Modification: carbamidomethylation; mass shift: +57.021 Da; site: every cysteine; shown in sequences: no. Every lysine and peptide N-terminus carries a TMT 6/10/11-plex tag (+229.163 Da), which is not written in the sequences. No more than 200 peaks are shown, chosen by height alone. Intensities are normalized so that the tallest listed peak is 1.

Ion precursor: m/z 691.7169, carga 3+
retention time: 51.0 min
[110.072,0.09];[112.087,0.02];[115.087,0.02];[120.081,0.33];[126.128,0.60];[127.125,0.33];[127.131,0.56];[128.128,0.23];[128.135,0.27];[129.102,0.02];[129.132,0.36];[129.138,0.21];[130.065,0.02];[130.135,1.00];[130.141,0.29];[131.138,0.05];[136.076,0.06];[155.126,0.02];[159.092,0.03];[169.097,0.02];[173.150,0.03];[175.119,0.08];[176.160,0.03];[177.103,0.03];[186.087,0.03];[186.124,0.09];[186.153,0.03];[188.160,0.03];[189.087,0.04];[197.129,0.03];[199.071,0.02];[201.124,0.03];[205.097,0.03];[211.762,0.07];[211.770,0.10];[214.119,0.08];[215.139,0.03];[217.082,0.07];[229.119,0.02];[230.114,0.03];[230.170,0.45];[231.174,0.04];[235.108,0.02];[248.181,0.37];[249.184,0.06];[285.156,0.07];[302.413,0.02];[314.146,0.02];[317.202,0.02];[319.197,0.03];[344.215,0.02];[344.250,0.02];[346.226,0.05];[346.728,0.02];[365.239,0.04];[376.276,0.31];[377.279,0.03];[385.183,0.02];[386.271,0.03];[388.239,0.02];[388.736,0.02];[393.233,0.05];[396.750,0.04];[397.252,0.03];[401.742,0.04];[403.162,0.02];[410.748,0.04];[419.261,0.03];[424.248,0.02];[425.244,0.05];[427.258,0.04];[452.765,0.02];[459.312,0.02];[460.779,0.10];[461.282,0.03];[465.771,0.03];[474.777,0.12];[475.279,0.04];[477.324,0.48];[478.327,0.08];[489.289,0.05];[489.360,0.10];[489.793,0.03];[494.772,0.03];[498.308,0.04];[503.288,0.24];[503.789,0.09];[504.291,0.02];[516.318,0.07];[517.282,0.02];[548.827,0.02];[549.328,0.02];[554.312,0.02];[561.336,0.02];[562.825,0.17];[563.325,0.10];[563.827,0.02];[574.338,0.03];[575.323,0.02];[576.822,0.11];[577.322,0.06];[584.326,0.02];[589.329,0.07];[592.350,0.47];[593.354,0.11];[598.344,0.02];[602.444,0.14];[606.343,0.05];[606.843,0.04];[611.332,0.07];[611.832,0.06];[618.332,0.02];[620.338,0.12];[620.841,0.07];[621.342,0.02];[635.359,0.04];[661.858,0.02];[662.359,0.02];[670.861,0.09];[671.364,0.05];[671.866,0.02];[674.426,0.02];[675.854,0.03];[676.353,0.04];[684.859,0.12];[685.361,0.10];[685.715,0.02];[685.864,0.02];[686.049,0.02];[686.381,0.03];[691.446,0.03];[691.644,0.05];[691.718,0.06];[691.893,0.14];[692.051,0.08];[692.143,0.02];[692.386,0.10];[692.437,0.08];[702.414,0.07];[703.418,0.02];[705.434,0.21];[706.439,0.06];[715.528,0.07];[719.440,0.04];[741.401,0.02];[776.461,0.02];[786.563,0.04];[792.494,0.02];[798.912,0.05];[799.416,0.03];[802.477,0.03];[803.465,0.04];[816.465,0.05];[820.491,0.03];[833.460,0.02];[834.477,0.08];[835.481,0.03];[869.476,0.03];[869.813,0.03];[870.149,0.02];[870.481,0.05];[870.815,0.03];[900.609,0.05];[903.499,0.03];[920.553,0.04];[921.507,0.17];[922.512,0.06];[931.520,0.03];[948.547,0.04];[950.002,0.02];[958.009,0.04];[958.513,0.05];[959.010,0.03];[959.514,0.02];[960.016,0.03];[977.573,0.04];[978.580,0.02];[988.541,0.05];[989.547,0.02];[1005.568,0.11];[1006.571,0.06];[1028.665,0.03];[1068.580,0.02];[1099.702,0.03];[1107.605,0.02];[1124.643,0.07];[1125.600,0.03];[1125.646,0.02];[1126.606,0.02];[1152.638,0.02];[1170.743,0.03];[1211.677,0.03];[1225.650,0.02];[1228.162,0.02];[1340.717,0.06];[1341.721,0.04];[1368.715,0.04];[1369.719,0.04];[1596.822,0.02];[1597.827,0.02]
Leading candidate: RGYLTQGFSEIDTK
Confidence: 99%
Elemental formula: C87[13C]8H151N21[15N]2O28
Calculated monoisotopic mass: 2072.1308 Da
Precursor error: -0.9 ppm
Share of listed intensity explained: 72%
Backbone bonds with an ion: 11 of 13
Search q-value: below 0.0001
Neutral mass: 2072.129 Da
Order not shown by the fragments: G2-L4
Identified fragments: y1 = 376.276, y2 = 477.324, y3 = 592.350, y4 = 705.434, y5 = 834.477, y6 = 921.507, y7 = 1068.580, y8 = 1125.600, b1 = 386.271, b4 = 719.440, b5 = 820.491, b5^2 = 410.748, b6 = 948.547, b6^2 = 474.777, b7 = 1005.568, b7^2 = 503.288, b8 = 1152.638, b8^2 = 576.822, b9^2 = 620.338, b10 = 1368.715, b10^2 = 684.859, b11^2 = 741.401, b12 = 1596.822, b12^2 = 798.912, y2-H2O = 459.312, y3-H2O = 574.338, y3-NH3 = 575.323, y4-H2O^2 = 344.215, y5-H2O = 816.465, y6-H2O = 903.499, y9-H2O^2 = 618.332, b3-NH3 = 589.329, b4-NH3 = 702.414, b5-H2O = 802.477, b5-NH3 = 803.465, b5-H2O^2 = 401.742, b6-NH3 = 931.520, b6-H2O^2 = 465.771, b7-NH3 = 988.541, b7-NH3^2 = 494.772, b9-H2O^2 = 611.332, b10-H2O^2 = 675.854, a4 = 691.446, a5 = 792.494, a6 = 920.553, a7 = 977.573, a8 = 1124.643, a10 = 1340.717, parent-H2O^3 = 685.715, parent^3 = 691.718, int. GF-CO = 177.103, int. QG = 186.087, int. SE-CO = 189.087, int. LT-H2O = 197.129, int. SE-H2O = 199.071, int. ID-CO = 201.124, int. GF = 205.097, int. LT = 215.139, int. SE = 217.082, int. ID = 229.119, int. TQ = 230.114, int. FS = 235.108, imm. R-NH3 = 112.087, imm. F = 120.081, imm. Y = 136.076, tag ion = 230.170, reporter = 126.128, reporter = 127.125, reporter = 127.131, reporter = 128.128, reporter = 128.135, reporter = 129.132, reporter = 129.138, reporter = 130.135, reporter = 130.141, reporter = 131.138, tag ion isotope = 231.174, y1 isotope = 377.279, b6^2 isotope = 475.279, y2 isotope = 478.327, b7^2 isotope = 503.789, b7^2 2nd isotope = 504.291, b8^2 isotope = 577.322, y3 isotope = 593.354, b9-H2O^2 isotope = 611.832, b9^2 isotope = 620.841, b9^2 2nd isotope = 621.342, b10-H2O^2 isotope = 676.353, b10^2 isotope = 685.361, b10^2 2nd isotope = 685.864, parent-H2O^3 isotope = 686.049, parent-H2O^3 2nd isotope = 686.381, parent^3 isotope = 692.051, parent^3 2nd isotope = 692.386, b4-NH3 isotope = 703.418, y4 isotope = 706.439, b12^2 isotope = 799.416, y5 isotope = 835.481, y6 isotope = 922.512, a7 isotope = 978.580, b7-NH3 isotope = 989.547, b7 isotope = 1006.571, a8 isotope = 1125.646, y8 isotope = 1126.606, a10 isotope = 1341.721, b10 isotope = 1369.719, b12 isotope = 1597.827

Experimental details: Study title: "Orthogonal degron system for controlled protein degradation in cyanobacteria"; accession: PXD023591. The sample was obtained from Synechococcus elongatus PCC 7942 = FACHB-805. Sample conditions: strain: PCC 7942; method: TMT labelling, nanoLC-MS/MS Q Exactive HF-X, HCD DDA; mixed conditions: uninduced, 2 h induced, 4 h induced degron system (3 replicates each). Digestion: trypsin.